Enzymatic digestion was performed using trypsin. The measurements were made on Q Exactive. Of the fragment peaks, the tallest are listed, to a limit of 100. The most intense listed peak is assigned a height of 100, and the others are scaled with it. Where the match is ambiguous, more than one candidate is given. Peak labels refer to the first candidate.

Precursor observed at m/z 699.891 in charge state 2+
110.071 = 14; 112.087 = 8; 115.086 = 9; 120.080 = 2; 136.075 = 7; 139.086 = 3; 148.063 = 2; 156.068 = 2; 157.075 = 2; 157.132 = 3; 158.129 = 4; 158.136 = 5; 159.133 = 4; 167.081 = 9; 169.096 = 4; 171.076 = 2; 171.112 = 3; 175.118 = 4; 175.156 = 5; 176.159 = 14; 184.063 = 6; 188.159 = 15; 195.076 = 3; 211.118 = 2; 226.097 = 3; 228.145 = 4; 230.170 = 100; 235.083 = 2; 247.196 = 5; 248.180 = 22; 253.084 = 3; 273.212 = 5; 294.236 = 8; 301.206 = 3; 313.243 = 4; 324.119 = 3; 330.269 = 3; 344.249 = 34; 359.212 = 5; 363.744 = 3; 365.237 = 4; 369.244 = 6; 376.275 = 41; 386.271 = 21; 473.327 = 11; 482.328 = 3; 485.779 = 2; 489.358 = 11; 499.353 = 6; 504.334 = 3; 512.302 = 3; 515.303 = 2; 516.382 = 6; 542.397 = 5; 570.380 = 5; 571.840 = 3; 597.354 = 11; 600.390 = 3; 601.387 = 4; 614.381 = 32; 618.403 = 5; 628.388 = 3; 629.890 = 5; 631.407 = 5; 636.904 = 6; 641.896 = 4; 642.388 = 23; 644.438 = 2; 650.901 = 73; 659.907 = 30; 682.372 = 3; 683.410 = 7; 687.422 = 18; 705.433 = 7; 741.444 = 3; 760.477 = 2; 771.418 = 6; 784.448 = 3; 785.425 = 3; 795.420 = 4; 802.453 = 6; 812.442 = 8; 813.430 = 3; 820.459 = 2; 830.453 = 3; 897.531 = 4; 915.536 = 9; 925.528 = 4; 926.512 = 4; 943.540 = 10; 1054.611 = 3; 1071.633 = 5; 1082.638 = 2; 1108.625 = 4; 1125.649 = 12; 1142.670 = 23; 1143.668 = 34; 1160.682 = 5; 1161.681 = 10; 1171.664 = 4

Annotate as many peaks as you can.
112.087 (R-NH3 immonium), 230.170 (cleaved tag), 376.275 (y1), 386.271 (b1), 482.328 (b2-NH3), 489.358 (y2), 499.353 (b2), 597.354 (b3-NH3), 600.390 (y3-H2O), 614.381 (b3), 618.403 (y3), 650.901 (precursor-H3PO4++), 687.422 (y4-H3PO4), 802.453 (y5-H3PO4), 812.442 (b5-H3PO4), 915.536 (y6-H3PO4), 925.528 (b6-H3PO4)

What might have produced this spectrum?
1. (tmt)-RLDS(ph)ELK(tmt) | 99%

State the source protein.
Golgin subfamily A member 3 (GOLGA3, Q08378), residues 875 to 881 (other genes whose proteins hold it: 2).

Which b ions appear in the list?
b1, b2 and b3.